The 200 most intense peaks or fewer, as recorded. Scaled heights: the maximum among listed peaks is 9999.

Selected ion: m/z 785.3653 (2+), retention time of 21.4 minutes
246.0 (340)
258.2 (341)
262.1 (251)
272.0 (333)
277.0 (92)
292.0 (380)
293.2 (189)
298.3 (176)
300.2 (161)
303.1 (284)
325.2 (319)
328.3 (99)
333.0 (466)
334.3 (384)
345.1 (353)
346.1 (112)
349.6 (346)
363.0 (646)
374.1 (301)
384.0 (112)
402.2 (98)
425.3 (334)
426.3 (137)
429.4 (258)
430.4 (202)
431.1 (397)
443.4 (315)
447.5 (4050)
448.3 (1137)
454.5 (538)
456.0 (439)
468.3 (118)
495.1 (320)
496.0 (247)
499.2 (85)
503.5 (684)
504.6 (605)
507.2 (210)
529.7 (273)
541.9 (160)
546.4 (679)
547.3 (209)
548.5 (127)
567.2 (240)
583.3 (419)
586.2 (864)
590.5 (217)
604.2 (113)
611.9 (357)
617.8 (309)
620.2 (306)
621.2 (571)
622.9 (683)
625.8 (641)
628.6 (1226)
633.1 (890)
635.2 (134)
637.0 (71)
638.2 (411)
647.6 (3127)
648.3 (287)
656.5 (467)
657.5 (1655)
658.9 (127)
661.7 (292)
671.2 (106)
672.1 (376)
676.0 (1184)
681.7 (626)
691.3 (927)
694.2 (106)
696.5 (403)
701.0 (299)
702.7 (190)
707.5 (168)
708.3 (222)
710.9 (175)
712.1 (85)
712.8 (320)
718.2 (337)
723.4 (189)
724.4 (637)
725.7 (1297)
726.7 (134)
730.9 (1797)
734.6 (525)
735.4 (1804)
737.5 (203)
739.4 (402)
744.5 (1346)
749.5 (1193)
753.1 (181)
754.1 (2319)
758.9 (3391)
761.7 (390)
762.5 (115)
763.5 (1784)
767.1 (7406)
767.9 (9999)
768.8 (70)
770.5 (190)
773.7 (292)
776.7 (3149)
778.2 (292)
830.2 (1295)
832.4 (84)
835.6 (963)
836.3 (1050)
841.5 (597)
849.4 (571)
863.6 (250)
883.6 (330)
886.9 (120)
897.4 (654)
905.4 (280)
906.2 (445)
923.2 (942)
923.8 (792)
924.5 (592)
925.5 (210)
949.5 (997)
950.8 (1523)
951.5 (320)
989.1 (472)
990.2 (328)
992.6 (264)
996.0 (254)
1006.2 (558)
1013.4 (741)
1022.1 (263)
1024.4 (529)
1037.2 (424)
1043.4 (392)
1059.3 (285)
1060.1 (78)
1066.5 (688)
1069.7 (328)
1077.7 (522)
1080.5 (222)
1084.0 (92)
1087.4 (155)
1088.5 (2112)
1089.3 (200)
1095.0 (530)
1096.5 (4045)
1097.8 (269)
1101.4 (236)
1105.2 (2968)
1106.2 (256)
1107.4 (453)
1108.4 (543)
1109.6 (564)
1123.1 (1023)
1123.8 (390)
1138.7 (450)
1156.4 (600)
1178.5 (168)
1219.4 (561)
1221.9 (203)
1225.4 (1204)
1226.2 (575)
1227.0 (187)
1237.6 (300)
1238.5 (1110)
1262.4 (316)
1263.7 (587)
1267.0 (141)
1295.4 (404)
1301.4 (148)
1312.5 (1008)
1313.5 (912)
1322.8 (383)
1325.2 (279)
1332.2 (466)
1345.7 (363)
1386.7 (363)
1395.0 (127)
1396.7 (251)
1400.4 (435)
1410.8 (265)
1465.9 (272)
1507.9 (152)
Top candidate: [Carbamidomethyl]-LSSEM[Oxidation]NTSTVNSAR
Assignment confidence: favoured
Next best: n/a
Peak assignments:
b2	258.2
b3	345.1
y4	447.5
y5	546.4
y5+i	547.3
b5	621.2
y6	647.6
y13-H2O^2	691.3
b6	735.4
precursor-H2O^2	776.7
y8	835.6
b7	836.3
b8-H2O	905.4
b8	923.2
y9	949.5
b9	1024.4
y10	1096.5
y11	1225.4
y11+i	1226.2
b11	1237.6
y12	1312.5
y12+i	1313.5

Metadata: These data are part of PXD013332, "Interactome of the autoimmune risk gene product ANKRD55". This one is from Homo sapiens. Sample conditions: strain: HEK293; material: cells; genotype: untransfected (mock); extract: nuclear extract, FLAG immunoprecipitate; method: nanoLC-MS/MS, LTQ Orbitrap XL, DDA CID. For digestion, trypsin was used. Acquired with CID fragmentation. Low-resolution MS/MS; allow 0.5 m/z on fragment masses.